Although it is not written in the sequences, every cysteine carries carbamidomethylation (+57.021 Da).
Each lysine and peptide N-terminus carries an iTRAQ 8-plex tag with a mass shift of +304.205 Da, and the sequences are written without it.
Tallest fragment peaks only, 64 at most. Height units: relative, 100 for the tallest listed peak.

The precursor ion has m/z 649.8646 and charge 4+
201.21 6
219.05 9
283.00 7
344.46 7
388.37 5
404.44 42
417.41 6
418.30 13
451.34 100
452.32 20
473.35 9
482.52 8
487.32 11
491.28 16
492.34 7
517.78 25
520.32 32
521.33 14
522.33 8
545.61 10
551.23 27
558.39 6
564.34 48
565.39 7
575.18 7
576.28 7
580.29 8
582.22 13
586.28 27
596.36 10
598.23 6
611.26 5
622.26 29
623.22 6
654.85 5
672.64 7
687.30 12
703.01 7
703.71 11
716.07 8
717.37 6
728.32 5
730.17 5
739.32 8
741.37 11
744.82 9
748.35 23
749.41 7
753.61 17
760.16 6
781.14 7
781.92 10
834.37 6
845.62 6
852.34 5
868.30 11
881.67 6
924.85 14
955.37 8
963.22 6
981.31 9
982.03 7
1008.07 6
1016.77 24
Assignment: VSPVM(ox)EAEELTNDILAIK
Match confidence: very high
Elemental formula: C100[13C]14H194N26[15N]2O37S
Monoisotopic mass: 2595.4291 Da
Mass error: +0.1 ppm
Matched intensity: 45%
Backbone bonds with an ion: 12 of 17
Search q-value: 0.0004
Protein match: ArfGAP with RhoGAP domain, ankyrin repeat and PH domain 2 (Arap2, A0ABK0LIB6)
Position in protein: 1357-1374
Neutral mass: 2595.429 Da
Interpreted peaks: 451.34 is y1+; 564.34 is y2+; 748.35 is y4+; 596.36 is y8++; 717.37 is y10++; 781.92 is y11++; 955.37 is y14++; 404.44 is b1+; 491.28 is b2+; 687.30 is b4+; 834.37 is b5+; 703.71 is b10++; 868.30 is b13++; 924.85 is b14++; 981.31 is b15++; 473.35 is b2-H2O+; 744.82 is b11-H2O++; 452.32 is y1+ isotope; 565.39 is y2+ isotope; 749.41 is y4+ isotope

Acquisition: Origin (species): Rattus rattus. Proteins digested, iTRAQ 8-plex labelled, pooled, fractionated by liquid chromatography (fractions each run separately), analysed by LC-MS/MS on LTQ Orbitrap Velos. The sample: material: INS-1E insulinoma cells; strain: INS-1E. Protein digestion was performed with trypsin. Data were collected with CID fragmentation on LTQ Orbitrap Velos. Fragment masses are of low resolution, good to about 0.5 m/z.